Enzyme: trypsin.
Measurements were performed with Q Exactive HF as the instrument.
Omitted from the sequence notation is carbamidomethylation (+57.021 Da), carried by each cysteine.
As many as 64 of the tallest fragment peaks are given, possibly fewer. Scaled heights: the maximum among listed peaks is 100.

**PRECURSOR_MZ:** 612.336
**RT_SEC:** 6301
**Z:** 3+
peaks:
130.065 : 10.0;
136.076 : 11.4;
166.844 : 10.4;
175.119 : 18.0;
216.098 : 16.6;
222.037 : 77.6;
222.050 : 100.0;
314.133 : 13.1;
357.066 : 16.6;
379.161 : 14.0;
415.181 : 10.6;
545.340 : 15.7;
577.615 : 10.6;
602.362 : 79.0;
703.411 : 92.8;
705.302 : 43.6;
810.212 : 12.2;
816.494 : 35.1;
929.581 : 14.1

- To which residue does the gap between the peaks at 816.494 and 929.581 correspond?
  Measured gap 113.087 versus residue mass 113.084: a match to leucine or isoleucine (L/I).

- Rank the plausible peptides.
  SQYLDDIAILTGGTVIR
Estimated confidence: confident

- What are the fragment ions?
  - 175.12: y1
- 545.34: y5
- 602.36: y6
- 703.41: y7
- 816.49: y8
- 929.58: y9
- 216.10: b2
- 379.16: b3
- 415.18: int(DDIA)
- 136.08: immonium Y

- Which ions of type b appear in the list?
  b2 and b3.

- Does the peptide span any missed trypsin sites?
  No missed cleavages.

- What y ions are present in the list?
  y1, y5, y6, y7, y8 and y9.